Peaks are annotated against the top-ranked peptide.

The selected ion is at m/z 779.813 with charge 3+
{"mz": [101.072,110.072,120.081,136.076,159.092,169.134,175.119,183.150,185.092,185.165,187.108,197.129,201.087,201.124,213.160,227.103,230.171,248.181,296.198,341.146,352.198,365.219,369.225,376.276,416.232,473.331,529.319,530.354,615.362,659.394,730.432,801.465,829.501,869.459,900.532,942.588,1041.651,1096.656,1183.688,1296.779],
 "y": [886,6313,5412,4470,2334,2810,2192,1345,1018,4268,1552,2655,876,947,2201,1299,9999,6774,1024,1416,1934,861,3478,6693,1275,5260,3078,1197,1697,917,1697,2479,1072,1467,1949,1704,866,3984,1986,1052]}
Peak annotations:
* 120.081 = immonium F
* 175.119 = y1
* 185.165 = a2
* 213.160 = b2
* 230.171 = whole tag
* 296.198 = int(PVV)
* 352.198 = y3-NH3
* 369.225 = y3
* 530.354 = int(ATK(tmt))
* 615.362 = y5
* 659.394 = int(TK(tmt)AE)
* 801.465 = y7
* 900.532 = y8
* 942.588 = b7
* 1041.651 = b8
* 1096.656 = y10
* 1183.688 = y11
* 1296.779 = y12
Peptide candidates:
1. VIATK(tmt)AEVLSPVVSVFVPPR (0.99)
Chemical formula: C107[13C]4H186N25[15N]O28 | Calculated mass: 2336.4034 Da | Species: Bos taurus | Neutral mass: 2336.417 Da | Residues the ladder does not order: V1-I2, A3-E7, P11-V12, S14-V15, F16-V17

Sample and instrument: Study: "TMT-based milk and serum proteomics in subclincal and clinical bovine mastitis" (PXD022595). Biological source: Bos taurus. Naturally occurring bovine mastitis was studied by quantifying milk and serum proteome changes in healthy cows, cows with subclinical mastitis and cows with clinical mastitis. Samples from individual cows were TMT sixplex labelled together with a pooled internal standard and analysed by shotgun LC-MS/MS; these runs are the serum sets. The sample: material: serum. Proteins were subjected to digestion with trypsin. Data acquired on Q Exactive.